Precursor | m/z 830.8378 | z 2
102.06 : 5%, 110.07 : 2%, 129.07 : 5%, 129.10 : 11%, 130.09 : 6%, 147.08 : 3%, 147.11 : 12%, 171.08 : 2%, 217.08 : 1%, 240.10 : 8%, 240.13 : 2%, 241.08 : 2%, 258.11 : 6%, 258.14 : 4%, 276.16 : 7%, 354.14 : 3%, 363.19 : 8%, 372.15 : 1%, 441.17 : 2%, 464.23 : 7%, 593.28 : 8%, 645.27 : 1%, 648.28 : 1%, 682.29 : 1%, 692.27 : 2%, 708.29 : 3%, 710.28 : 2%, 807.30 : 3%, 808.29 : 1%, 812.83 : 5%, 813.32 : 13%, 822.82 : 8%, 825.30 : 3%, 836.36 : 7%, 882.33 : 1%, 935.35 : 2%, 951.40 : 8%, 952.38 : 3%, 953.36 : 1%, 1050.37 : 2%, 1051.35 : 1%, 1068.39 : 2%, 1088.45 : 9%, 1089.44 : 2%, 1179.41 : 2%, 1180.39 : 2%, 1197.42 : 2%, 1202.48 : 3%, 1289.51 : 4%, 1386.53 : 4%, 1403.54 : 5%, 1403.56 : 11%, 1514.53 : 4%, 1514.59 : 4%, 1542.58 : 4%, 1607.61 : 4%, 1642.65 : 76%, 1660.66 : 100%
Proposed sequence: EQNSNHDGADETSEK
Estimated probability: 99%
Mods: none | Monoisotopic mass: 1659.6609 Da | Explained intensity: 69% | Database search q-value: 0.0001 | Source protein: Myeloid leukemia-associated SET translocation protein (setb, Q6TGU0) | Protein positions: 12-26 | Observed mass: 1659.661 Da | Order not shown by the fragments: E1-Q2
Peak assignments: 147.11 -> y1+; 276.16 -> y2+; 363.19 -> y3+; 464.23 -> y4+; 593.28 -> y5+; 708.29 -> y6+; 836.36 -> y8+; 951.40 -> y9+; 1088.45 -> y10+; 1202.48 -> y11+; 1289.51 -> y12+; 645.27 -> y12++; 1403.56 -> y13+; 258.11 -> b2+; 372.15 -> b3+; 710.28 -> b6+; 825.30 -> b7+; 882.33 -> b8+; 953.36 -> b9+; 1068.39 -> b10+; 1197.42 -> b11+; 1514.53 -> b14+; 129.10 -> y1-H2O+; 130.09 -> y1-NH3+; 258.14 -> y2-H2O+; 1386.53 -> y13-NH3+; 1514.59 -> y14-NH3+; 240.10 -> b2-H2O+; 241.08 -> b2-NH3+; 354.14 -> b3-H2O+; 441.17 -> b4-H2O+; 692.27 -> b6-H2O+; 807.30 -> b7-H2O+; 808.29 -> b7-NH3+; 935.35 -> b9-H2O+; 1050.37 -> b10-H2O+; 1051.35 -> b10-NH3+; 1179.41 -> b11-H2O+; 1180.39 -> b11-NH3+; 102.06 -> a1+; 682.29 -> a6+; 1660.66 -> parent+; 129.07 -> int. GA; 217.08 -> int. SE; 110.07 -> immonium H

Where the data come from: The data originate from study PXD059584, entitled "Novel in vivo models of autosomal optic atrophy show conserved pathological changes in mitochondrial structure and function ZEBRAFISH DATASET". Source organism: Danio rerio. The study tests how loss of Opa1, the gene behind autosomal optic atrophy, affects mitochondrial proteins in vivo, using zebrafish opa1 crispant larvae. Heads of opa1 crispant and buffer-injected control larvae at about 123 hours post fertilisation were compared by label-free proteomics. Conditions of this sample: material: larval heads. The peptides result from digestion with trypsin. Which instrument? Q Exactive. Multiply charged fragments may be listed at their singly charged m/z, since the data were charge-deconvoluted.